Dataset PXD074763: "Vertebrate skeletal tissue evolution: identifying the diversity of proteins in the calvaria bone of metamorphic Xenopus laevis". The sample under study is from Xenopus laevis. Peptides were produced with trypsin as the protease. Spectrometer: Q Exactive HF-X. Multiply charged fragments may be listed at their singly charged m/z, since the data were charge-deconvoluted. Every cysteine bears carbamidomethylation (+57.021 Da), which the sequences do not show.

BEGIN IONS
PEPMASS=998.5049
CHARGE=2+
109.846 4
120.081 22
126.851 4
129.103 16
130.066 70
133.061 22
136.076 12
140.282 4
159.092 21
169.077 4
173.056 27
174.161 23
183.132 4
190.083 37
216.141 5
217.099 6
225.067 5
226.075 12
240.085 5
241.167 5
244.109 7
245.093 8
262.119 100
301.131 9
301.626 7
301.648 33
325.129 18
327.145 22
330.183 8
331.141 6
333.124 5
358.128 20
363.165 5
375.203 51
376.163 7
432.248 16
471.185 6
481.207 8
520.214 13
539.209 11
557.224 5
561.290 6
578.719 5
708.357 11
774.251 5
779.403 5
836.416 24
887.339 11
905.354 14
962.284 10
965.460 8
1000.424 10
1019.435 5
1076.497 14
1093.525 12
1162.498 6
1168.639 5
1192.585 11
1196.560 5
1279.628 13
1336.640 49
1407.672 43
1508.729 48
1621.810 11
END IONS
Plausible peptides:
1. FNLLTAGSVQEGAFEGLDK (0.99)
Elemental formula: C89H138N22O30
Monoisotopic mass: 1994.9949 Da
Error: +0.2 ppm
Bond coverage: 15 of 18
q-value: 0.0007
Precursor neutral mass: 1994.995 Da
Order taken from the database: F1-N2, L17-K19
Fragment matches:
  120.08 immonium F
  129.10 y1-H2O+
  244.11 b2-H2O+
  245.09 b2-NH3+
  262.12 b2+
  375.20 b3+
  432.25 y4+
  561.29 y5+
  708.36 y6+
  779.40 y7+
  836.42 y8+
  965.46 y9+
  1076.50 y10-NH3+
  1093.53 y10+
  1192.59 y11+
  1279.63 y12+
  1336.64 y13+
  1407.67 y14+
  1508.73 y15+
  1621.81 b16+